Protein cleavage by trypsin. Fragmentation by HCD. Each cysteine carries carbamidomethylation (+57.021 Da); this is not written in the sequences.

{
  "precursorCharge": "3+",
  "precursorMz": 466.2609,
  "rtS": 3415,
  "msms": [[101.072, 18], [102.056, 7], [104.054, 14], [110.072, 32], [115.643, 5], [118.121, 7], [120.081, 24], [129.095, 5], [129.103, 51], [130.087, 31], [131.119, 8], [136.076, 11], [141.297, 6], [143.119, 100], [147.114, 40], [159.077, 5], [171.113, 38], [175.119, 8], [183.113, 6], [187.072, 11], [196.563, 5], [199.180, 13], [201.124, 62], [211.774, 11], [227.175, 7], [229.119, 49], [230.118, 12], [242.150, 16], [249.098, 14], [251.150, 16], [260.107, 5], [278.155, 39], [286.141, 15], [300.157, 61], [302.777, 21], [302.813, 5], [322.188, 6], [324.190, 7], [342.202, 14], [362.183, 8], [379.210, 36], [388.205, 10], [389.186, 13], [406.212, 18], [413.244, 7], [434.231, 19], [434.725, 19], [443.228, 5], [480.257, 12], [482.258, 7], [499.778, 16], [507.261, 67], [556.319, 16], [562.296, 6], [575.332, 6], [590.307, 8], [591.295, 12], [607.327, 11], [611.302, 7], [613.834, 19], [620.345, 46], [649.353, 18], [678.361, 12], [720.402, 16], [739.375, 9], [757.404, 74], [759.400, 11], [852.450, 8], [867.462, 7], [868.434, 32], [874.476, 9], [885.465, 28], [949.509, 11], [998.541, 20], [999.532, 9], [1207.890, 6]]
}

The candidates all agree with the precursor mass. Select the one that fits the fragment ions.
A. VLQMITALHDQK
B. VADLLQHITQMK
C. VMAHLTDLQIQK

Candidate B. b and y ions matched in the spectrum: 2 for A, 15 for B and 2 for C.

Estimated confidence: secure, 99%
Identified fragments: immonium Q = 101.07, immonium M = 104.05, immonium H = 110.07, y1-H2O+ = 129.10, y1-NH3+ = 130.09, a2+ = 143.12, y1+ = 147.11, internal-AD-CO = 159.08, b2+ = 171.11, internal-AD = 187.07, internal-LL-CO = 199.18, internal-DL-CO = 201.12, internal-LL = 227.18, internal-DL = 229.12, internal-LQ = 242.15, internal-HI = 251.15, internal-QM = 260.11, y2+ = 278.16, b3+ = 286.14, internal-ADL = 300.16, internal-DLL = 342.20, y6++ = 379.21, y3-H2O+ = 388.21, y3-NH3+ = 389.19, y3+ = 406.21, internal-ADLL = 413.24, y7-H2O++ = 434.23, y7-NH3++ = 434.73, internal-QHIT = 480.26, y8++ = 499.78, y4+ = 507.26, y9++ = 556.32, y10++ = 613.83, y5+ = 620.35, y11++ = 649.35, y6+ = 757.40, y7-H2O+ = 867.46, y7-NH3+ = 868.43, y7+ = 885.47, y8+ = 998.54